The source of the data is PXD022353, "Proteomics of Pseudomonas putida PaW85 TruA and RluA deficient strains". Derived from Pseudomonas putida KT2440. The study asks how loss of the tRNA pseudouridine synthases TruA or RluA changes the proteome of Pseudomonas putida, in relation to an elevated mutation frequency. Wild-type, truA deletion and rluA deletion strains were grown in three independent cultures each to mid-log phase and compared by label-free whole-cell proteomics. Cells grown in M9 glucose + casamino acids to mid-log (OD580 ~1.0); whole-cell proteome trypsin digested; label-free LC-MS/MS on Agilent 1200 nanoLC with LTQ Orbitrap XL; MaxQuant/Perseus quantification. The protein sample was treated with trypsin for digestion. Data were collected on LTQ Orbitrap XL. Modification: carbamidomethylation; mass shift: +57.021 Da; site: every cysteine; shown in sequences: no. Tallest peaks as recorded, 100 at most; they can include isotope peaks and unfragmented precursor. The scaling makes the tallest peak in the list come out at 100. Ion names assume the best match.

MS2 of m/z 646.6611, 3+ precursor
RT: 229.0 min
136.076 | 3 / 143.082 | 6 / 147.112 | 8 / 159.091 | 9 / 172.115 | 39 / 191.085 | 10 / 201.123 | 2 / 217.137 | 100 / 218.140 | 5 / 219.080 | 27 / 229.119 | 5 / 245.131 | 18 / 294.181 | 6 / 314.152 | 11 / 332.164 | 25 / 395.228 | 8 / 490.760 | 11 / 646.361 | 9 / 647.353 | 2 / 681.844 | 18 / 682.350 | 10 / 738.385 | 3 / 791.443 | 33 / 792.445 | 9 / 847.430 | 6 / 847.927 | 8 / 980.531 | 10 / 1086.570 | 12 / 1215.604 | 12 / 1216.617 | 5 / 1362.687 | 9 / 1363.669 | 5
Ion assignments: a2 = 217.137, y6 = 791.443, int SM = 219.080, b3 = 332.164, b2 = 245.131, y11++ = 681.844, y9 = 1086.570, y10 = 1215.604, b3-H2O = 314.152, int SM-CO = 191.085, y11++ iso1 = 682.350, W immonium = 159.091, y11 = 1362.687, y6 iso1 = 792.445, y1 = 147.112, y3 = 395.228, y2 = 294.181, y10 iso1 = 1216.617, a2 iso1 = 218.140, y12++ = 738.385, int LS = 201.123
Hits: {"MLSMLFETGHPWLTFK": 0.99}
Modifications: none | Chemical formula: C92H136N20O22S2 | Mass error: +1.8 ppm | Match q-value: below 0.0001 | Source protein: Ribonucleoside-diphosphate reductase (nrdA, Q88NM8) | Species: Pseudomonas putida | Observed mass: 1936.961 Da | Order not fixed by the main ion series: M1-L2, T8-H10, P11-L13